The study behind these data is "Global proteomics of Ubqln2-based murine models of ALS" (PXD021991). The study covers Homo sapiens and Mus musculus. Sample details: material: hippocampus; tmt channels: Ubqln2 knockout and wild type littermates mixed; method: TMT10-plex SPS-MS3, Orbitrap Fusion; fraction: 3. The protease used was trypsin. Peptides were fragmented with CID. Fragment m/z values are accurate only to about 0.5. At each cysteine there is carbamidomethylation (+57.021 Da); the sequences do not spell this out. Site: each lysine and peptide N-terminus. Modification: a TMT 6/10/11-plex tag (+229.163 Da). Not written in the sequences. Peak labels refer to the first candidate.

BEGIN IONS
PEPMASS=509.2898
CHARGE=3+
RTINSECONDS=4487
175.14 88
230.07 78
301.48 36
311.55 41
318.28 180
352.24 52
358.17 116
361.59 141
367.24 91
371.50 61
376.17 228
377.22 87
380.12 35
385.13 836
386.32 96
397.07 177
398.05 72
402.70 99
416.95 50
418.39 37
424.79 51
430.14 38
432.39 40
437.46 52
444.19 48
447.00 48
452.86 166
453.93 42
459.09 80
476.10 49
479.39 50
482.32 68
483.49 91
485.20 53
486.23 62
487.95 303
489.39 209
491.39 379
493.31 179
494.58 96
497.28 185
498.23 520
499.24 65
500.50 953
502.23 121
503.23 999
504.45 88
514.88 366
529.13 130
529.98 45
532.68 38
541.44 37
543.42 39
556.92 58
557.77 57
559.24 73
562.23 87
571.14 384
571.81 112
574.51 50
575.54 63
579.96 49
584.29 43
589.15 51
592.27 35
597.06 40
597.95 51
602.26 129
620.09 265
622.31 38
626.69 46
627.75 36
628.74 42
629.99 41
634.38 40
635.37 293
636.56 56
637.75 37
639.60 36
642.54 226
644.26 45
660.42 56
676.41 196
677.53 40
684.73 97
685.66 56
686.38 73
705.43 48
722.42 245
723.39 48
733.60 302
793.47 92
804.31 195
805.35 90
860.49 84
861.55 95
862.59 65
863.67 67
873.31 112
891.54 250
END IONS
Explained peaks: y1 = 175.14, y5++ = 318.28, y6++ = 361.59, y3-H2O or b5++ = 367.24, y3 = 385.13, y3 iso1 = 386.32, y7++ = 397.07, b6++ = 402.70, y9++ = 497.28, y4 = 498.23, y4 iso1 = 499.24, p-H2O+++ = 503.23, b8++ = 514.88, b9-H2O++ = 562.23, b9++ = 571.14, b4-H2O = 602.26, b10++ or b4 = 620.09, y5 = 635.37, y5 iso1 = 636.56, b11++ = 676.41, y6 = 722.42, y6 iso1 = 723.39, y7 = 793.47, b6 = 804.31, b6 iso1 = 805.35, b7 = 891.54
Interpretation: SESSLASHIPIR
Certainty: 99%
Matched intensity: 48%
Taxon: Mus musculus